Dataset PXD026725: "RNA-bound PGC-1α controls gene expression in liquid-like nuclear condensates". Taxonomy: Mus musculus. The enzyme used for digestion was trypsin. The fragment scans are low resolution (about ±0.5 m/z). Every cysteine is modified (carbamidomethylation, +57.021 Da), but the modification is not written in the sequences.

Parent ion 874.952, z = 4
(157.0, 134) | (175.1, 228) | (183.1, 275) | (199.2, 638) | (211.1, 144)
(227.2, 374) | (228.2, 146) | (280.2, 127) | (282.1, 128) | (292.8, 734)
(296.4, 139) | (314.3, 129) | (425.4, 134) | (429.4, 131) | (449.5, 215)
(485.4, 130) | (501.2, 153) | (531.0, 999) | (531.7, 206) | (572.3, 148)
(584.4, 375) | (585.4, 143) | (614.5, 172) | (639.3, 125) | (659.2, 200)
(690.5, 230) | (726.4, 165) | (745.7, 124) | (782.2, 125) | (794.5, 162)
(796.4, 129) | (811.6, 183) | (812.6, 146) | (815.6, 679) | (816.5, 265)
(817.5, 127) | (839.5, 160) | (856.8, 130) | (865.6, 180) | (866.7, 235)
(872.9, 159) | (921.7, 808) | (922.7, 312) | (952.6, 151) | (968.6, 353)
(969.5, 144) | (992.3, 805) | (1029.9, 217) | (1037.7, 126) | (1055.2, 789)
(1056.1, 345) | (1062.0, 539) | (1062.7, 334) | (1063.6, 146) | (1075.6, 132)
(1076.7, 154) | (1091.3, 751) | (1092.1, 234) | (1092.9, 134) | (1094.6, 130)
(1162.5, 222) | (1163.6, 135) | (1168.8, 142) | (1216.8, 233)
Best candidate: LLSPIASNRLPPEPGLPDSYGFDYPTDVGPRR [0.99]
PTMs: none
Formula: C158H242N42O48
Theoretical neutral mass: 3495.7787 Da
Backbone bonds with an ion: 17 of 31
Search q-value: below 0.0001
Order not shown by the fragments: P4-I5, A6-N8, P12-E13, P14-L16, S19-Y20, G21-D23, P25-D27, G29-R31
Peak identities:
m/z 175.1: y(1)
m/z 199.2: a(2)
m/z 227.2: b(2)
m/z 292.8: y(5)(2+)
m/z 314.3: b(3)
m/z 449.5: y(8)(2+)
m/z 485.4: y(4)
m/z 531.0: y(9)(2+)
m/z 584.4: y(5)
m/z 585.4: y(5) isotope
m/z 690.5: y(12)(2+)
m/z 796.4: b(8)
m/z 811.6: y(22)(3+)
m/z 815.6: y(14)(2+)
m/z 872.9: y(15)(2+)
m/z 921.7: y(16)(2+)
m/z 952.6: b(9)
m/z 992.3: y(27)(3+)
m/z 1037.7: a(10)
m/z 1055.2: y(19)(2+)
m/z 1062.0: y(29)(3+)
m/z 1091.3: y(30)(3+)
m/z 1162.5: b(11)
m/z 1163.6: b(11) isotope
m/z 1216.8: y(22)(2+)